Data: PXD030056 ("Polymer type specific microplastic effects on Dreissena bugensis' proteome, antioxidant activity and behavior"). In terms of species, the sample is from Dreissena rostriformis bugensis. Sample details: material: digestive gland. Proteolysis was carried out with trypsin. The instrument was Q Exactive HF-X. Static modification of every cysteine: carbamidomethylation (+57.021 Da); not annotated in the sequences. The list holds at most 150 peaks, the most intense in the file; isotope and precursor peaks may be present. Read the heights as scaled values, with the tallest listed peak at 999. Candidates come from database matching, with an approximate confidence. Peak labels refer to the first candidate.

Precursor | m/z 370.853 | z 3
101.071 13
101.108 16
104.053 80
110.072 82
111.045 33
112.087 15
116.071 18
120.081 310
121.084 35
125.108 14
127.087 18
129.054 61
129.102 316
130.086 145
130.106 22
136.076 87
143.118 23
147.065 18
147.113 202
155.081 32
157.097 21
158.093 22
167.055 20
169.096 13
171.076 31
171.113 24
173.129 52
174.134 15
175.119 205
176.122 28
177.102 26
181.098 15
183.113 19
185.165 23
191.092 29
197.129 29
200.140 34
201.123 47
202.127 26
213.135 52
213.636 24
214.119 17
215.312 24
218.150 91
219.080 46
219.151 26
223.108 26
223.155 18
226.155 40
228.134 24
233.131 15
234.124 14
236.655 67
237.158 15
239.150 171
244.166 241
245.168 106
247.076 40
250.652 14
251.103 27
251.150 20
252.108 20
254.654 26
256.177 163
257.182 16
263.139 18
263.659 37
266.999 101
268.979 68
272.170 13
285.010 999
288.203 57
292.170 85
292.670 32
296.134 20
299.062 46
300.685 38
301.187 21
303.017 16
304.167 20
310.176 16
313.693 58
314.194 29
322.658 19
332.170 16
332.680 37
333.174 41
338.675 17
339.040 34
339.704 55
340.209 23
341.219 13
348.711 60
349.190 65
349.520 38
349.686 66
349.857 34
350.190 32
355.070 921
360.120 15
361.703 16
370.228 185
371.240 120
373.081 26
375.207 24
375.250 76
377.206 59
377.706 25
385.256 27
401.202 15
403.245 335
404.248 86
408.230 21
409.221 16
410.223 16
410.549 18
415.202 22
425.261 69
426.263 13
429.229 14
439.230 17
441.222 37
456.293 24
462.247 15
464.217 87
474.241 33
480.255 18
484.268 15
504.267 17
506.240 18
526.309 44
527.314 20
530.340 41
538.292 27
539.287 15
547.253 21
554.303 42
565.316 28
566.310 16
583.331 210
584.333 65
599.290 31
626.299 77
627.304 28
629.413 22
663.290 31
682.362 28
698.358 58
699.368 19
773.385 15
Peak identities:
y1 +K 147.113
y2 +A 218.150
y3 +M 349.190
y4 +D 464.217
y8^2+ 506.240
b2 +VR 256.177
b3 +F 403.245
b4^2+ +P 250.652
y1-H2O 129.102
y1-NH3 130.086
y2-H2O 200.140
y2-NH3 201.123
y5-CH4SO 547.253
y8-CH4SO^2+ 474.241
b2-NH3 239.150
b2-NH3^2+ 120.081
b5-CH4SO 583.331
b6-CH4SO 698.358
a3 375.250
p-CH4SO^3+ 349.520
internal-PM[Oxidation]D 360.120
immonium K 101.108
immonium M 104.053
immonium R-NH3 112.087
y1-H2O iso1 130.106
y2 iso1 219.151
b2 iso1 257.182
p-CH4SO^3+ iso1 349.857
p-CH4SO^3+ iso2 350.190
b3 iso1 404.248
b5-CH4SO iso1 584.333
Candidate: VRFPM[Oxidation]DMAK, 99%
Formula: C48H79N13O13S2
Monoisotopic mass: 1109.5362 Da
Bonds covered: 8 of 8
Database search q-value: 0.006
Protein: NADP-dependent oxidoreductase domain-containing protein (DPMN_070776, A0A9D4BVX2)
Neutral mass: 1109.537 Da